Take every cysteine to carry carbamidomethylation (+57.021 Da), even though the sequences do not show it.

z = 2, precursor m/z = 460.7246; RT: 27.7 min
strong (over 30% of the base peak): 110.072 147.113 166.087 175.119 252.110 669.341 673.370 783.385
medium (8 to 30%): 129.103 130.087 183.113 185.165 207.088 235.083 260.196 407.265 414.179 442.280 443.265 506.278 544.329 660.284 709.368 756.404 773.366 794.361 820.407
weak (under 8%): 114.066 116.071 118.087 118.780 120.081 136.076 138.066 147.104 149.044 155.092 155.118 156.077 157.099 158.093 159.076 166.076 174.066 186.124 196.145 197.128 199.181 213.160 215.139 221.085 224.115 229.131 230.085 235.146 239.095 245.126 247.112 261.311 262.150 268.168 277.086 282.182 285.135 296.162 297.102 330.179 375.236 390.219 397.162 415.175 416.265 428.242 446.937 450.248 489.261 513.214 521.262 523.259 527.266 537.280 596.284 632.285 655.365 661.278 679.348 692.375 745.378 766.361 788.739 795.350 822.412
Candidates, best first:
* HNYMLSR | 99%
Molecular formula: C39H61N13O11S | Calculated mass: 919.4334 Da | Organism: Homo sapiens | Observed mass: 919.435 Da
Peak assignments:
175.119	y1+ +R
262.150	y2+ +S
375.236	y3+ +L
506.278	y4+ +M
669.341	y5+ +Y
783.385	y6+ +N
252.110	b2+ +HN
415.175	b3+ +Y
158.093	y1-NH3+
245.126	y2-NH3+
766.361	y6-NH3+
235.083	b2-NH3+
397.162	b3-H2O+
224.115	a2+
110.072	immonium H
136.076	immonium Y

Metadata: The sample was obtained from Homo sapiens. Precursor fragmentation: HCD.